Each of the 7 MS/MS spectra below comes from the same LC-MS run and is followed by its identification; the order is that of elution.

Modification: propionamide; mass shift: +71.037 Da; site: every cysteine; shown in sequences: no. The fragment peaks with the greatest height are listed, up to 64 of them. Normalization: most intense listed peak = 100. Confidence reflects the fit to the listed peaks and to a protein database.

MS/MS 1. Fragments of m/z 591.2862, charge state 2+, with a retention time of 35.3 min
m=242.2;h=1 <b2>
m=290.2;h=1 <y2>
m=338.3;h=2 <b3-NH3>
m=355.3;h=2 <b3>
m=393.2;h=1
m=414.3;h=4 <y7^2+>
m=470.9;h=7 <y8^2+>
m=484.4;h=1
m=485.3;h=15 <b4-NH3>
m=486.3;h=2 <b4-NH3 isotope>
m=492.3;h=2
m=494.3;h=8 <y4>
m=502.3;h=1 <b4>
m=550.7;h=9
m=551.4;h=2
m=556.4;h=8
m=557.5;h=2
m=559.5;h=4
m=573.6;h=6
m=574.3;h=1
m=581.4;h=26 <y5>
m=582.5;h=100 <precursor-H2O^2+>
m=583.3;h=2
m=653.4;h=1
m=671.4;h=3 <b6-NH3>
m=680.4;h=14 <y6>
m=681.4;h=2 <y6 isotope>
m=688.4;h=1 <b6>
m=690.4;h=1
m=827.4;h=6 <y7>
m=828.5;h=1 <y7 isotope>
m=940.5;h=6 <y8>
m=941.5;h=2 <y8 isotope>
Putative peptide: QLLM(ox)VSGM(ox)DR (0.99)
PTMs: oxidation on M4 and oxidation on M8
Theoretical neutral mass: 1180.5580 Da
Matched intensity: 83%
Neutral mass: 1180.558 Da
Residues whose order the peaks leave open: Q1-L2, G7-M8, D9-R10

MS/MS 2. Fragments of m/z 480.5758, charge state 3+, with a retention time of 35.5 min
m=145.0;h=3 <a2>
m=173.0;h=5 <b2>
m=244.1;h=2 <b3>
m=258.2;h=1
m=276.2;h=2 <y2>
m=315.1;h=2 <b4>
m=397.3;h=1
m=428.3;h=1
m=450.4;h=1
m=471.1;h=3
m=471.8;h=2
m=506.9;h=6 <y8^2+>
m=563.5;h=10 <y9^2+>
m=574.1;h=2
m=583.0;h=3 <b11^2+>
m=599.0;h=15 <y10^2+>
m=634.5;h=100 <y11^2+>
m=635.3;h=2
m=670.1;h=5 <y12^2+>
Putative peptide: TAAAIIEQHNDEK (0.99)
PTMs: none
Theoretical neutral mass: 1438.7052 Da
Matched intensity: 92%
Neutral mass: 1438.706 Da
Residues whose order the peaks leave open: I6-D11, E12-K13

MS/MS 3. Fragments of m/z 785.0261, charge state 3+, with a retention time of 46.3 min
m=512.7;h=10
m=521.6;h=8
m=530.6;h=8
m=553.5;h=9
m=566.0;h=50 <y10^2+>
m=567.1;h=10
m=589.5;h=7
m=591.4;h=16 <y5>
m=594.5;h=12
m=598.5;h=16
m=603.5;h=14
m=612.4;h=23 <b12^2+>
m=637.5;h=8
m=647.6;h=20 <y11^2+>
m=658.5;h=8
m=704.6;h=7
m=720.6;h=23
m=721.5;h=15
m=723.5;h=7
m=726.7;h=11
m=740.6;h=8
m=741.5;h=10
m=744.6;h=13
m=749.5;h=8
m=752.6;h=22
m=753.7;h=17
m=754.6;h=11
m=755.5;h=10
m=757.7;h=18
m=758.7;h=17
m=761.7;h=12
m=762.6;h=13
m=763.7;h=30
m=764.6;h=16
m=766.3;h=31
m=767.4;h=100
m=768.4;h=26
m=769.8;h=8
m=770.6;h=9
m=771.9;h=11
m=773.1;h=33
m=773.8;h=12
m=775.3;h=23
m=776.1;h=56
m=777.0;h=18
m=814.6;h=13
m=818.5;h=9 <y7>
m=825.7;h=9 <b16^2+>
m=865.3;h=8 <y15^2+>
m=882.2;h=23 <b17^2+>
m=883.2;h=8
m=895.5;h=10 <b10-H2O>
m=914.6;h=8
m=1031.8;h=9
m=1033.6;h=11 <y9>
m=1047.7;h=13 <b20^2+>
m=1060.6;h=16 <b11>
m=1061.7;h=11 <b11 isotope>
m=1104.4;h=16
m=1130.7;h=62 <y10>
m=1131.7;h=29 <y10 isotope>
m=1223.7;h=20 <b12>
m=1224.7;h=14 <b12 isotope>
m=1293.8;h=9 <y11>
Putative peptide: AGVHSGDSTTM(ox)YPSQNISDEIK (0.90)
PTMs: oxidation on M11
Theoretical neutral mass: 2352.0540 Da
Matched intensity: 32%
Neutral mass: 2352.056 Da
Residues whose order the peaks leave open: A1-D7, S8-M11, S14-Q15, S18-E20, I21-K22

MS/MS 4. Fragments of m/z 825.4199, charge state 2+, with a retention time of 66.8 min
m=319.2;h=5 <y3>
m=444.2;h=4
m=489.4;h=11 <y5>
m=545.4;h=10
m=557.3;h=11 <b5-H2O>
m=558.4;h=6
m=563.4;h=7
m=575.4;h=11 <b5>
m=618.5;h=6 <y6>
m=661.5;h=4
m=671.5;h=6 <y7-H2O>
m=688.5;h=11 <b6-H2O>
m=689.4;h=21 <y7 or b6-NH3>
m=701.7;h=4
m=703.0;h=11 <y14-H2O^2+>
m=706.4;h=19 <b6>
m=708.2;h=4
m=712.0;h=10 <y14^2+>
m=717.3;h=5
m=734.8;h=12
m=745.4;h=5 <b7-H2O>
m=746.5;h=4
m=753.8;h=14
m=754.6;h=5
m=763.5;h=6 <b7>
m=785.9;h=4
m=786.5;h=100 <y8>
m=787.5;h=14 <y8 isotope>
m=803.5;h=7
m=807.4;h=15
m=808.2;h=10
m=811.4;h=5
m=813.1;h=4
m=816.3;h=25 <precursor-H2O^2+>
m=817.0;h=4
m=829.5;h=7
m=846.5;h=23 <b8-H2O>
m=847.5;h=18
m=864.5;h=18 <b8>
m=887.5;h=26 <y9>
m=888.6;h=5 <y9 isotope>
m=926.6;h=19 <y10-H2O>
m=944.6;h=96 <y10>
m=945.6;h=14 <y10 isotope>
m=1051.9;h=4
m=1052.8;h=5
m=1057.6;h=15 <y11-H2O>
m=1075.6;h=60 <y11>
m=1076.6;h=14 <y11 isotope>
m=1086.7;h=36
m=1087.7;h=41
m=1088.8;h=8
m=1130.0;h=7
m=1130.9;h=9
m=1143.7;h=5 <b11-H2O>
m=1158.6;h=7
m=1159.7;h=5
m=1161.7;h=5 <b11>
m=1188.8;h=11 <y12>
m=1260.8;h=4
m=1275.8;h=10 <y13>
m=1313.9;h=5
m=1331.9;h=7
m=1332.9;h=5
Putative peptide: LNFSLMGTPAEGLSGR (0.99)
PTMs: none
Theoretical neutral mass: 1648.8243 Da
Matched intensity: 66%
Neutral mass: 1648.825 Da
Residues whose order the peaks leave open: L1-N2, P9-A10, G12-L13, S14-R16

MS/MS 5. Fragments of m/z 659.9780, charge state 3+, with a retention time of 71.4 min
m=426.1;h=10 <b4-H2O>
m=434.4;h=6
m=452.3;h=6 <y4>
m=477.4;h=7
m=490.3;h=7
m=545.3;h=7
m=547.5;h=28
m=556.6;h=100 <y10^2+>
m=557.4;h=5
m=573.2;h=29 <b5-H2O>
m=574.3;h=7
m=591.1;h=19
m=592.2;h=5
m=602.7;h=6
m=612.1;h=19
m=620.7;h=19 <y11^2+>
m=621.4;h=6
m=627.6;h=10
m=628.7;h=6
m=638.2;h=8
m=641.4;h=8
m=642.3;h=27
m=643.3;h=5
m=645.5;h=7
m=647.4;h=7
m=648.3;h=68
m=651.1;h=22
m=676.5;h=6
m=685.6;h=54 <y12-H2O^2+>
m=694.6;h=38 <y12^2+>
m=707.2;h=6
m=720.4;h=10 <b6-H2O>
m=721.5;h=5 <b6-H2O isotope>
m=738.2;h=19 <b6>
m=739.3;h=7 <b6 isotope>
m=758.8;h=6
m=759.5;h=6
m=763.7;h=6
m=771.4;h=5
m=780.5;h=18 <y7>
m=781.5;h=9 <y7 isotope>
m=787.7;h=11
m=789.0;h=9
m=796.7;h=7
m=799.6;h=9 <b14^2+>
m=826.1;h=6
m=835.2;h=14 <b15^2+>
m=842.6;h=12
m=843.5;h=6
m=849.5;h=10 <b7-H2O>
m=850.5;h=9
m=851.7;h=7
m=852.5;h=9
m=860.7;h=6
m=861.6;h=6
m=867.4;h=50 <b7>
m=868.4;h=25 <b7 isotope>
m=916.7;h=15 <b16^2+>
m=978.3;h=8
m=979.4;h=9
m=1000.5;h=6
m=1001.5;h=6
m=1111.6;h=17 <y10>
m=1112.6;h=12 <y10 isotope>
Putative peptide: EQEGFFEPSFNTIAAYK (0.90)
PTMs: none
Theoretical neutral mass: 1976.9156 Da
Matched intensity: 52%
Neutral mass: 1976.912 Da
Residues whose order the peaks leave open: E1-F5, P8-F10, N11-I13

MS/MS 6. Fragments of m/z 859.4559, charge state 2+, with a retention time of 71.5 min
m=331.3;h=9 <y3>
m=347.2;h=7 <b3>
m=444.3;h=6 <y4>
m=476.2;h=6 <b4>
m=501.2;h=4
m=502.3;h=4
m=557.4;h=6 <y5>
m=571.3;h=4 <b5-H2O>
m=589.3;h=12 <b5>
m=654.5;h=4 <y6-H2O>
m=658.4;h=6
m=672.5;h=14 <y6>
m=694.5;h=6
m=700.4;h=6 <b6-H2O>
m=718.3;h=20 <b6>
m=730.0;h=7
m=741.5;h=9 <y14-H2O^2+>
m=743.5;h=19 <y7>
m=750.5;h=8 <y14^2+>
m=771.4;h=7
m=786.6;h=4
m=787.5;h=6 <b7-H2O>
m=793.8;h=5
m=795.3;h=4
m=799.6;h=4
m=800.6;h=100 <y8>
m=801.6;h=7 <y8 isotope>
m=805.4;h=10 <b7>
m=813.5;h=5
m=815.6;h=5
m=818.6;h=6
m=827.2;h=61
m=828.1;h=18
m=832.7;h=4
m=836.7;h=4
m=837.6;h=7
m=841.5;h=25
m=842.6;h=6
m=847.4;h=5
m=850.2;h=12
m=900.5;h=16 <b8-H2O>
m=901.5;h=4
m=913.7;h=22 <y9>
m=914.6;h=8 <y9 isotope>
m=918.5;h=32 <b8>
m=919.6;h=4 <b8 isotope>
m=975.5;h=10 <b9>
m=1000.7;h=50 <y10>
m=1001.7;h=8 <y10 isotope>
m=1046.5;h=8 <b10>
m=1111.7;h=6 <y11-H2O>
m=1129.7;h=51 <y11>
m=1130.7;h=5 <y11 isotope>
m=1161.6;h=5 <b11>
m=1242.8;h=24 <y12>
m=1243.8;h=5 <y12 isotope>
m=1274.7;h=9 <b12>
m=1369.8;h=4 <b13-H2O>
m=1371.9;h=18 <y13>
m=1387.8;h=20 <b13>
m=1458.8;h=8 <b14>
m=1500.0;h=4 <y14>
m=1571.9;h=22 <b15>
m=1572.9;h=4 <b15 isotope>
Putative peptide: M(ox)AQELESLGADIIAIK (0.99)
PTMs: oxidation on M1
Theoretical neutral mass: 1716.8968 Da
Matched intensity: 74%
Neutral mass: 1716.897 Da
Residues whose order the peaks leave open: M1-A2

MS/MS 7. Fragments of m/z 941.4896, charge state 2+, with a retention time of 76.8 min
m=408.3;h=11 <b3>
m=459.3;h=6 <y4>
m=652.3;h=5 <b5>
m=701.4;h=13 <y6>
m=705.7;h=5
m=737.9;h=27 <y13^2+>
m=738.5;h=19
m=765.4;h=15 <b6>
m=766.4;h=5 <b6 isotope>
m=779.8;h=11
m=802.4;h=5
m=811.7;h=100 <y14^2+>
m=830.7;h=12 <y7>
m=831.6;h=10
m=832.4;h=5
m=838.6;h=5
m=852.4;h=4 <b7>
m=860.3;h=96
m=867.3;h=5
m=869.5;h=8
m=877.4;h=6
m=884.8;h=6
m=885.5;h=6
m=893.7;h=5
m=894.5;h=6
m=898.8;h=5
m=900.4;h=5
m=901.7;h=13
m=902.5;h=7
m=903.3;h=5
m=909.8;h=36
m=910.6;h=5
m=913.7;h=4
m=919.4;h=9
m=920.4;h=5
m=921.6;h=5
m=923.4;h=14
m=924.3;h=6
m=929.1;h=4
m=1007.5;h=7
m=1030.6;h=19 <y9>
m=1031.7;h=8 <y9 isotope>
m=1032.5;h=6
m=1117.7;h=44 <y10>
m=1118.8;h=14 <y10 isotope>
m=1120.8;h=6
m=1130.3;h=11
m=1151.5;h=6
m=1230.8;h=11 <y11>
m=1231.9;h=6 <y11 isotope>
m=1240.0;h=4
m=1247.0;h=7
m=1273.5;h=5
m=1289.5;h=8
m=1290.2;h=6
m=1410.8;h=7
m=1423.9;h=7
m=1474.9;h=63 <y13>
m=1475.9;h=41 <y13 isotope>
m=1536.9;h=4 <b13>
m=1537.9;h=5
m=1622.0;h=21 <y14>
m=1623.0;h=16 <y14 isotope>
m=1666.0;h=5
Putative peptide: IM(ox)FPM(ox)ISSLEELLQAK (0.99)
PTMs: oxidation on M2 and oxidation on M5
Theoretical neutral mass: 1880.9628 Da
Matched intensity: 52%
Neutral mass: 1880.965 Da
Residues whose order the peaks leave open: I1-M2, P4-M5, S8-L9, E11-L12, Q14-K16

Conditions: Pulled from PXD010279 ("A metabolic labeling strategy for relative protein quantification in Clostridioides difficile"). This one is from Clostridioides difficile 630. Cytosolic protein from sonicated cells, 14N sample mixed 1:1 with 15N heavy standard, SDS-PAGE with 10 gel slices, in-gel trypsin digestion, iRT peptides; nanoLC C18 80 min gradient, LTQ Orbitrap Velos Pro, top-20 DDA. Sample details: strain: 630Δerm; material: cells; extract: cytosolic protein fraction; medium: brain heart infusion (BHI) complex medium; time: late exponential phase; internal standard: 15N-labelled cells grown on 15N-CDCM. Proteins were proteolysed with trypsin. Fragmentation was carried out by CID, with LTQ Orbitrap Velos as the instrument. MS2 resolution: low (0.5 m/z tolerance).